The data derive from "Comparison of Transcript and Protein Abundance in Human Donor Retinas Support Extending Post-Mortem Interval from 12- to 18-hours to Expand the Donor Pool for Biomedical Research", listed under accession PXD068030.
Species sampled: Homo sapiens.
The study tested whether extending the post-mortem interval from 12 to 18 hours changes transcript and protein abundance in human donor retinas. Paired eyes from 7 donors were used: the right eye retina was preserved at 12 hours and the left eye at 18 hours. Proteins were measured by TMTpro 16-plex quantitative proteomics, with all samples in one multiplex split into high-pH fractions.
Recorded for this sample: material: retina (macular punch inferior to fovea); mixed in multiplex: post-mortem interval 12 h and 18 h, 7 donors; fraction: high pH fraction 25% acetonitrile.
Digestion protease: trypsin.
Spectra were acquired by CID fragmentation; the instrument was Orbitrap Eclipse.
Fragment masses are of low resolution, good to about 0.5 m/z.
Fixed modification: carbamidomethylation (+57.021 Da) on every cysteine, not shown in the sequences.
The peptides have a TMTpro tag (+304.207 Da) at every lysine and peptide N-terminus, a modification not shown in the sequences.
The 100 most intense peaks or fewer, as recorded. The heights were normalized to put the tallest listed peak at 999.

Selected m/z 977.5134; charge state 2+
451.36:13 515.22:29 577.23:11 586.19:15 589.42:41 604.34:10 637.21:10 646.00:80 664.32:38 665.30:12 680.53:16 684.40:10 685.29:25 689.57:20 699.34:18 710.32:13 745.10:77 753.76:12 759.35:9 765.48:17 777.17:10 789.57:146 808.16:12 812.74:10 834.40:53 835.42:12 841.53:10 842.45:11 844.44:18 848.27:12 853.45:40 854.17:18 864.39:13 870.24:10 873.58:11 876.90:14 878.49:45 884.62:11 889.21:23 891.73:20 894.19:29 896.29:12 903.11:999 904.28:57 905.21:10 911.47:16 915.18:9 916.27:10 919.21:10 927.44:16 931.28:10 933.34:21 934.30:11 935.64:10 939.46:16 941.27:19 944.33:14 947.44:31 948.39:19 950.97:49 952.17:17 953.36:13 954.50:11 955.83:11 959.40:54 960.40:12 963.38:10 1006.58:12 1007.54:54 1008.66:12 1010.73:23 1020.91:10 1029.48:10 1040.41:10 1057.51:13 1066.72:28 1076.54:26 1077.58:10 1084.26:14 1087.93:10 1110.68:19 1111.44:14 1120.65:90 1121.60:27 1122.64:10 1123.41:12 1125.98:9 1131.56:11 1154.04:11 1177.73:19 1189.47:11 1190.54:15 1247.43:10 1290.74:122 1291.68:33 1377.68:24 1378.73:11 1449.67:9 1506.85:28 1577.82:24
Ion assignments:
m/z 664.32: y6+
m/z 834.40: y8+
m/z 947.44: y9+
m/z 1076.54: y10+
m/z 878.49: b5+
m/z 1007.54: b6+
m/z 1120.65: b7+
m/z 1290.74: b9+
m/z 1377.68: b10+
m/z 1506.85: b11+
m/z 1577.82: b12+
m/z 665.30: y6+ isotope
m/z 835.42: y8+ isotope
m/z 948.39: y9+ isotope
m/z 1008.66: b6+ isotope
m/z 1077.58: y10+ isotope
m/z 1121.60: b7+ isotope
m/z 1291.68: b9+ isotope
m/z 1378.73: b10+ isotope
Match: SLEMLELGLSEAQVM - secure, 99%
Molecular formula: C78[13C]7H145N17[15N]2O28S2; Error: -0.0 ppm; Bonds covered: 7 of 14; From protein: Kinesin light chain 1 (KLC1, Q07866); Residues: 75-89; Neutral mass: 1953.012 Da; Termini: one end was not made by the enzyme; Order not fixed by the main ion series: S1-L5, G8-L9, Q13-M15